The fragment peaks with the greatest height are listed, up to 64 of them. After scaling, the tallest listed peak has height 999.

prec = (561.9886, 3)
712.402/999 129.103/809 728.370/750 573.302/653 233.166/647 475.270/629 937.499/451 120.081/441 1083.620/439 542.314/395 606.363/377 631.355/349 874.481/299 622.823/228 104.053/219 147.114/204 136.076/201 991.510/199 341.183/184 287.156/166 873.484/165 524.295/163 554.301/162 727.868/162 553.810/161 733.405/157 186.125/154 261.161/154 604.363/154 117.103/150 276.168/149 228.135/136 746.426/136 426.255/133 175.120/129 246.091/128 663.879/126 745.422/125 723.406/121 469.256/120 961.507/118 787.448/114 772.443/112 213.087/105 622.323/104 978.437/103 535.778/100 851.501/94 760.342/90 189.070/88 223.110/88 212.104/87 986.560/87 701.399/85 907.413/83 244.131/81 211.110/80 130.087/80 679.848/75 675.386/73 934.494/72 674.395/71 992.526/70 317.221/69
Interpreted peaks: y1 +R (175.120), y2 +T (276.168), y5 +PAE (573.302), y5++ (287.156), y6 +K (701.399), y7 +A (772.443), y8 +T (873.484), y9 +I (986.560), y10 +P (1083.620), y10++ (542.314), y11++ +K (606.363), y12++ +D (663.879), y13++ +P (712.402), y13+++ (475.270), y14+++ +F (524.295), b2 +IF (261.161), b6-NH3++ (341.183), a2 (233.166), F immonium (120.081)
Sequence: IFPDKPITAKPAETR
Match probability: 0.99
Modifications: none
Molecular formula: C77H126N20O22
Precursor mass error: +5.0 ppm
Explained intensity: 45%
Bond coverage: 12 of 14
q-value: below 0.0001
Protein match: Large ribosomal subunit protein uL16 (rplP, A0A8S0W1Z0)
Species: Acididesulfobacillus acetoxydans
Measured neutral mass: 1682.944 Da
Residues the ladder does not order: P11-E13
Further peaks fit a co-eluting peptide: YSSGVGTALNR (2+, m/z 562.79): y6 (631.355), y8 (787.448), y9 (874.481), y10 (961.507)

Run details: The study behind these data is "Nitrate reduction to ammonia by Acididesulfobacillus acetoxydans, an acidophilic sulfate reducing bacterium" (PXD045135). Sample from Acididesulfobacillus acetoxydans. Sample conditions: strain: DSM 29876; material: cells; medium: anoxic basal medium with glycerol and yeast extract; time: mid-exponential phase; treatment: nitrate as electron acceptor (20 mM nitrate). The sample was digested using trypsin. The peptide ions were fragmented by HCD; the mass spectrometer was Orbitrap Exploris 480.